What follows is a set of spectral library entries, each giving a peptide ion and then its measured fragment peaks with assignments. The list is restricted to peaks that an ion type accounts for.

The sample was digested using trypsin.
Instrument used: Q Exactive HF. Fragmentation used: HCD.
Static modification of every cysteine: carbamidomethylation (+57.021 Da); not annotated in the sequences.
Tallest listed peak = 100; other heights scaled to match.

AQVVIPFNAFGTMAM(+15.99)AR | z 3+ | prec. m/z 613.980
104.053(5%)[imm M] 120.081(100%)[imm F] 158.092(7%)[y1-NH3] 171.148(12%)[int. VV-CO] 172.108(6%)[a2]
175.118(14%)[y1] 183.076(43%)[b2-NH3] 199.143(17%)[int. VV] 200.102(87%)[b2] 205.098(5%)[int. FG]
217.133(36%)[int. PF-CO] 245.127(20%)[int. PF] 246.155(5%)[y2] 299.170(57%)[b3] 333.155(6%)[int. FNA]
359.170(51%)[int. PFN] 370.243(7%)[a4] 393.190(6%)[y3] 398.238(38%)[b4] 400.228(18%)[y4-CH4SO]
430.207(30%)[int. PFNA] 464.226(24%)[y4] 472.255(6%)[int. IPFN] 483.327(5%)[a5] 511.323(23%)[b5]
531.268(13%)[y5-CH4SO] 595.266(19%)[y5] 632.316(11%)[y6-CH4SO] 656.300(6%)[y12-H2O^2] 665.304(8%)[y12^2]
689.337(69%)[y7-CH4SO] 696.315(15%)[y6] 735.325(11%)[y7-H2O] 753.335(70%)[y7] 836.406(34%)[y8-CH4SO]
882.394(9%)[y8-H2O] 900.404(33%)[y8] 907.443(13%)[y9-CH4SO] 953.426(5%)[y9-H2O] 971.440(12%)[y9]
1021.484(14%)[y10-CH4SO] 1067.470(5%)[y10-H2O] 1085.482(13%)[y10] 1265.605(6%)[y12-CH4SO] 1266.607(7%)[y12-CH4SO iso1]
Probability correct: 0.99